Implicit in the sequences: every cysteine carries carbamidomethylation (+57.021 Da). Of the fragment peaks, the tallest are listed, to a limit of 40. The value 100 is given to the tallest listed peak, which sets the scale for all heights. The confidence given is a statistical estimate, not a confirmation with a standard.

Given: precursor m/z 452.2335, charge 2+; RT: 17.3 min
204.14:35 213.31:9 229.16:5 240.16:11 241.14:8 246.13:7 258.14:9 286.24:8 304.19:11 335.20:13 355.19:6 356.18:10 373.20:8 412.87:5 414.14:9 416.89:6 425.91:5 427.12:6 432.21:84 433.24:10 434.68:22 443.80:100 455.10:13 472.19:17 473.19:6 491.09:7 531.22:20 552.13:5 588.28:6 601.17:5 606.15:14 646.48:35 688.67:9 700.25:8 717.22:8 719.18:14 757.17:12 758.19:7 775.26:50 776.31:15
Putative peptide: KEDVPMGK
Estimated confidence: 99%
Next best: none close
Modifications: none
Elemental formula: C38H66N10O13S
Precursor error: -0.8 ppm
Share of listed intensity explained: 53%
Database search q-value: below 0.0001
Source protein: Uncharacterized protein YurT (yurT, O32161)
Residues: 29-36
Organism: Bacillus subtilis
Order taken from the database: G7-K8
Annotated peaks:
204.14 35 y2
213.31 9 n/a
229.16 5 n/a
240.16 11 b2-H2O
241.14 8 n/a
246.13 7 n/a
258.14 9 b2
286.24 8 n/a
304.19 11 n/a
335.20 13 y3
355.19 6 b3-H2O
356.18 10 b3-NH3
373.20 8 b3
412.87 5 n/a
414.14 9 n/a
416.89 6 n/a
425.91 5 n/a
427.12 6 n/a
432.21 84 y4
433.24 10 y4 isotope
434.68 22 n/a
443.80 100 n/a
455.10 13 n/a
472.19 17 b4
473.19 6 b4 isotope
491.09 7 n/a
531.22 20 y5
552.13 5 n/a
588.28 6 n/a
601.17 5 n/a
606.15 14 n/a
646.48 35 y6
688.67 9 n/a
700.25 8 b6
717.22 8 n/a
719.18 14 n/a
757.17 12 n/a
758.19 7 n/a
775.26 50 y7
776.31 15 y7 isotope

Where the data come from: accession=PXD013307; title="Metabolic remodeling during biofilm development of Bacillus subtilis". Species: Bacillus subtilis subsp. subtilis NCIB 3610 = ATCC 6051 = DSM 10. Sample details: strain: NCIB 3610; material: pellicle biofilm cells; time: 32 h. Cleavage enzyme: trypsin. Fragmentation was carried out by HCD. Expect fragment mass errors of up to 0.5 m/z.